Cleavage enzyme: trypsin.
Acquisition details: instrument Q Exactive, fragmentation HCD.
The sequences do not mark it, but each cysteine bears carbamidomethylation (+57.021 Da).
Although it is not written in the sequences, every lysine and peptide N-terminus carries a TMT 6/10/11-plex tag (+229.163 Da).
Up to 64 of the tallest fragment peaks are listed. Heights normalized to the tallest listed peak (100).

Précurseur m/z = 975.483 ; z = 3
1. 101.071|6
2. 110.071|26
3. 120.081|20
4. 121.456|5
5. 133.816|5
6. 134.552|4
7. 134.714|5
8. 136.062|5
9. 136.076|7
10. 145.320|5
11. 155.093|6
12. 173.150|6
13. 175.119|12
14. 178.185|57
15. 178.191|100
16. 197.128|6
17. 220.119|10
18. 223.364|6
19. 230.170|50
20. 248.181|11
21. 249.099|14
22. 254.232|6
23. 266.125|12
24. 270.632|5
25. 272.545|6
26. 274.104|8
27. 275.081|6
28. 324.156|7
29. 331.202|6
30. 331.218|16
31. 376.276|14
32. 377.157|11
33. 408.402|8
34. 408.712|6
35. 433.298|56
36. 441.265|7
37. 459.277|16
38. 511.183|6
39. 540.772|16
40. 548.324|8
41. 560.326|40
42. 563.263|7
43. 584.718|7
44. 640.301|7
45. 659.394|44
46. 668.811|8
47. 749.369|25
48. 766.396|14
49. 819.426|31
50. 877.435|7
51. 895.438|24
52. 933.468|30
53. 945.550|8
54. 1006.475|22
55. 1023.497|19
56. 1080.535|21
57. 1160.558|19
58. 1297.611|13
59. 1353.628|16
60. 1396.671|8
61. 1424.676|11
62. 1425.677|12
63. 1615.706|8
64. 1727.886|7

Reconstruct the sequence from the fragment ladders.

The uncharged mass of the precursor at m/z 975.483 (3+) is 2923.427 Da.

Take water plus a proton (19.018) as the start and read the y series from the C-terminus:
y1 376.276: +357.258 = K(+229.16)
y2 433.298: +57.022 = G
y3 548.324: +115.026 = D
y? 766.396: +218.072 = a gap (could be A + M(+15.99), or M + S, in either order)
y? 895.438: +129.042 = E
y? 1023.497: +128.059 = Q
y? 1160.558: +137.061 = H
From: last y ion; to: whole peptide (MH+); difference: 1763.88 = an unassigned stretch

b series, read from the N-terminus, starting from a proton (1.007):
b1 331.218: +330.211 = T with the terminal +229.16
b2 459.277: +128.059 = Q
b3 560.326: +101.049 = T
b4 659.394: +99.068 = V
b5 819.426: +160.032 = C(+57.02)
b6 933.468: +114.042 = N
b7 1080.535: +147.067 = F
b? 1353.628: +273.093 = a gap (could be S + W, in either order)
b? 1424.676: +71.048 = A

From b 1424.676, y 1160.558 and the neutral mass: 340.21 = an unassigned stretch

Result: TQTVCNF[273.093]A[340.21]HQE[218.072]DGK, incomplete where a mass is shown.

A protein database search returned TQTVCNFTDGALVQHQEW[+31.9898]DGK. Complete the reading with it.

273.093: TDG, 273.096 by calculation
340.21: LVQ, 340.211 by calculation
218.072: W[+31.9898], 218.069 by calculation
Total: 2923.418 Da calculated, 2923.427 Da from the precursor.

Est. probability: 90%
Peaks accounted for: 101.071 = imm Q, 110.071 = imm H, 120.081 = imm F, 230.170 = tag ion, 266.125 = internal QH, 274.104 = internal TDG, 275.081 = internal CN, 331.218 = b1, 376.276 = y1, 433.298 = y2, 441.265 = b2-H2O, 459.277 = b2, 548.324 = y3, 560.326 = b3, 659.394 = b4, 749.369 = y4-NH3, 766.396 = y4, 819.426 = b5, 877.435 = y5-H2O, 895.438 = y5, 933.468 = b6, 1006.475 = y6-NH3, 1023.497 = y6, 1080.535 = b7, 1160.558 = y7, 1297.611 = y20++, 1353.628 = b10, 1396.671 = a11, 1424.676 = b11, 1425.677 = b11 isotope